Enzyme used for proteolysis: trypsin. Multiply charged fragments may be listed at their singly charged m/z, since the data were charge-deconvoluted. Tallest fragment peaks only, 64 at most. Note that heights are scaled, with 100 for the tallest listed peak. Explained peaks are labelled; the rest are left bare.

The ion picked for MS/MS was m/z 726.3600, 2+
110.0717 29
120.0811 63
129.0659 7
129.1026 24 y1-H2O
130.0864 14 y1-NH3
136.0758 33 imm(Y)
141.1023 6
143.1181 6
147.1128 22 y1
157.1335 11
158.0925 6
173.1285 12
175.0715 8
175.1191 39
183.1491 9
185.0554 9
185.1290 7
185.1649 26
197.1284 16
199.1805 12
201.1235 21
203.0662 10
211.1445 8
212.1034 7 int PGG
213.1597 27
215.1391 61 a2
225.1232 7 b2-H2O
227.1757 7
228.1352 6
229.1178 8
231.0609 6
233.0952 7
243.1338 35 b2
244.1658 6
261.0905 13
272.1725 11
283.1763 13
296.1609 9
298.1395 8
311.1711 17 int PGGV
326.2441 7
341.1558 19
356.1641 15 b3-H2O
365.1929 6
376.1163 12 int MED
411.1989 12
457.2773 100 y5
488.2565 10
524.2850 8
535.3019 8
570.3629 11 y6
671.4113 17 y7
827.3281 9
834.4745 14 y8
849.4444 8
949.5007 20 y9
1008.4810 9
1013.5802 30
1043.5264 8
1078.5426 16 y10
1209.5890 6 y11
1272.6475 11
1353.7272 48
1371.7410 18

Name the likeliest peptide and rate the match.
ELMEDYTLPGGVK - 0.99

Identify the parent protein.
unspecific monooxygenase (SFRICE038260.2, A0A2H1VSG7, Spodoptera frugiperda), residues 385 to 397; it is shared, with other genes numbering 3.

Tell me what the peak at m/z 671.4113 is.
The ion y7 accounts for m/z 671.4113: the last 7 residues (TLPGGVK), charge 1+.

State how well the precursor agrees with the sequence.
The calculated value is m/z 726.3580, and the resulting error is +2.8 ppm.